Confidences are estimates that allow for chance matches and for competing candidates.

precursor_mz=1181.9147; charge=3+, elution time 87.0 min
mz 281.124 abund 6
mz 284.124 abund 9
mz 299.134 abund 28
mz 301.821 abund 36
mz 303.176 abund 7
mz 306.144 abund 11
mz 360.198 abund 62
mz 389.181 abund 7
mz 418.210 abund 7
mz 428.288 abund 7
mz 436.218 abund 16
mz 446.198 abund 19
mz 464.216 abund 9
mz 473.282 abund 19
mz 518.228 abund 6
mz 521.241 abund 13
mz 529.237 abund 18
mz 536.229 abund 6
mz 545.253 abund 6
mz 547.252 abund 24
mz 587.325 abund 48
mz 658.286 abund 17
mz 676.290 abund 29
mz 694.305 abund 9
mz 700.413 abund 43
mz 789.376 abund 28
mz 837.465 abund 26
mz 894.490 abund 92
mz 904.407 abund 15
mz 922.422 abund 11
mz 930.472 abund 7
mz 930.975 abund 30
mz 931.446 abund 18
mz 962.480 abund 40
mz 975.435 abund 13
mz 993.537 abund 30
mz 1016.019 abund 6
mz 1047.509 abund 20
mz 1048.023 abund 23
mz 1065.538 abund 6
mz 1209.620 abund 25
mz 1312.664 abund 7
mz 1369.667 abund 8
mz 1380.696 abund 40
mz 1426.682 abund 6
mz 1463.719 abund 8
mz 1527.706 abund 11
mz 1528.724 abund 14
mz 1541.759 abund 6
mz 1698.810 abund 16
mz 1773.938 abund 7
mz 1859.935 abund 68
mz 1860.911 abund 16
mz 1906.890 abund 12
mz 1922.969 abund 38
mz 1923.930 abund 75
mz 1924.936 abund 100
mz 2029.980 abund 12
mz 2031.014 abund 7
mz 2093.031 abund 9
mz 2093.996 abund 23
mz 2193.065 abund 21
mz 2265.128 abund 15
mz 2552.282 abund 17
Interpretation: SATGFTELDASSLAVGLPEGLM[Oxidation]GNSEVGHLNIGAGR [90%]
Modifications: oxidation on M22
Matched intensity: 68%
Neutral mass: 3542.722 Da
Fragment assignments: 1924.936 -> y(19) M+1, 894.490 -> y(9), 1923.930 -> y(19), 1859.935 -> y(19)-CH4SO, 360.198 -> y(4), 587.325 -> y(6), 700.413 -> y(7), 1380.696 -> y(14), 962.480 -> y(19)(2+), 676.290 -> b(7)-H2O, 299.134 -> b(4)-H2O, 789.376 -> b(8)-H2O, 837.465 -> y(8), 1209.620 -> y(12), 547.252 -> b(6)-H2O, 2193.065 -> y(22), 1047.509 -> y(21)(2+), 473.282 -> y(5), 446.198 -> b(5)-H2O, 436.218 -> a(5), 904.407 -> b(9)-H2O, 975.435 -> b(10)-H2O, 1906.890 -> y(19)-NH3, 306.144 -> internal-TGF, 1527.706 -> y(15), 922.422 -> b(9), 284.124 -> internal-PEG, 694.305 -> b(7), 464.216 -> b(5), 930.472 -> y(19)-CH4SO(2+), 303.176 -> y(3)

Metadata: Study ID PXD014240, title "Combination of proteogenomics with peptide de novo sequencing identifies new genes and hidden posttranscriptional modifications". Taxon: Sordaria macrospora. Sample conditions: strain: R19027 (wild type); genotype: wild type; genome: PRJNA391581; material: mycelium; time: 7 days; medium: BMM liquid medium; method: trypsin digestion, pH 8. Digestion enzyme: trypsin.